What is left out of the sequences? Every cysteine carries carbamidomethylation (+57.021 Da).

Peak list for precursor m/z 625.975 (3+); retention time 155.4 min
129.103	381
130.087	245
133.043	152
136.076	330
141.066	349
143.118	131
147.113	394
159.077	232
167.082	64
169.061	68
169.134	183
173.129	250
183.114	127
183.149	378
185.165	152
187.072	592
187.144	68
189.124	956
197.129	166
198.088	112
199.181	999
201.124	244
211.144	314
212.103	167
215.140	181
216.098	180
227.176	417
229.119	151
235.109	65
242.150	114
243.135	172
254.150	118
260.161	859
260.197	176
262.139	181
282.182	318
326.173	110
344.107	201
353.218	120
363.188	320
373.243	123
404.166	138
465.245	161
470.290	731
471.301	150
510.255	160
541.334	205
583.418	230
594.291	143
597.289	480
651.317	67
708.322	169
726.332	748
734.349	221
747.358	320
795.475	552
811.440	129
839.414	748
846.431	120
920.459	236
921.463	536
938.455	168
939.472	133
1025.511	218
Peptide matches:
1. ADPNGPVEGTVIESFTDK | 0.99
Formula: C81H126N20O31
Calculated mass: 1874.8898 Da
Explained intensity: 34%
Bonds covered: 9 of 17
From protein: Translation initiation factor IF-2, mitochondrial (MTIF2, P46199)
Species: Homo sapiens
Observed mass: 1874.903 Da
Residues whose order the peaks leave open: A1-D2, P3-V7, E8-V11
Marked peaks:
147.113: y1
262.139: y2
363.188: y3
510.255: y4
597.289: y5
726.332: y6
839.414: y7
187.072: b2
651.317: b7
129.103: y1-18
130.087: y1-17
708.322: y6-18
921.463: y8-17
169.061: b2-18
159.077: a2
938.455: precursor^2
254.150: internal GPV
326.173: internal PVE
465.245: internal PNGPV
594.291: internal PNGPVE

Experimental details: Origin (species): Homo sapiens. Experimental condition: material: cell line; strain: CAOV3. Peptides were generated by digestion with trypsin. Dissociation method: HCD.